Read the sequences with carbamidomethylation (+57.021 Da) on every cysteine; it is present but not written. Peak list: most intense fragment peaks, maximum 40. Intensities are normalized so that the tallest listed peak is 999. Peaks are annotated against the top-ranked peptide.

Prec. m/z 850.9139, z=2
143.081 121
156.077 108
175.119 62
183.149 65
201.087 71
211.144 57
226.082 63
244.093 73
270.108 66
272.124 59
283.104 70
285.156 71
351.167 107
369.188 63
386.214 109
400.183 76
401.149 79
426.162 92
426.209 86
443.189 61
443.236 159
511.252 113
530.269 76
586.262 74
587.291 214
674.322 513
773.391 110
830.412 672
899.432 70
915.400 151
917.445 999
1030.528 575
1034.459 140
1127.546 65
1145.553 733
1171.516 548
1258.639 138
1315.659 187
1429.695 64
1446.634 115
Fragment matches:
175.12 y1
386.21 y4
443.24 y5
530.27 y6
587.29 y7
674.32 y8
773.39 y9
830.41 y10
917.45 y11
1030.53 y12
1145.55 y13
1258.64 y14
1315.66 y15
1429.70 y16
143.08 b2
272.12 b3
443.19 b5
369.19 y4-NH3
426.21 y5-NH3
899.43 y11-H2O
1127.55 y13-H2O
426.16 b5-NH3
201.09 AE internal
226.08 EN-H2O internal
244.09 EN internal
285.16 NGL internal
400.18 NGLD internal
Proposed peptide: AAENGLDLSGVSGSGPGGR (prob. 99%)
Mods: none
Molecular formula: C68H113N23O28
Monoisotopic mass: 1699.8125 Da
Mass error: +0.4 ppm
Matched intensity: 77%
Cleavages seen: 15 of 18
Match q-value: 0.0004
Protein's organism: Caenorhabditis elegans

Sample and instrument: Sample species: Caenorhabditis elegans. Sample conditions: strain: syp-4::ha(ie29); gfp::cosa-1(meIs8); genotype: HA-tagged SYP-4, GFP-tagged COSA-1; material: meiotic nuclei from germline; time: young adult (48 hours after L1); medium: peptone-enriched nematode growth medium with E. coli OP50; treatment: bait: anti-HA antibody (SYP-4::HA); extract: anti-HA immunoprecipitation, in-gel digestion. Cleavage enzyme: chymotrypsin.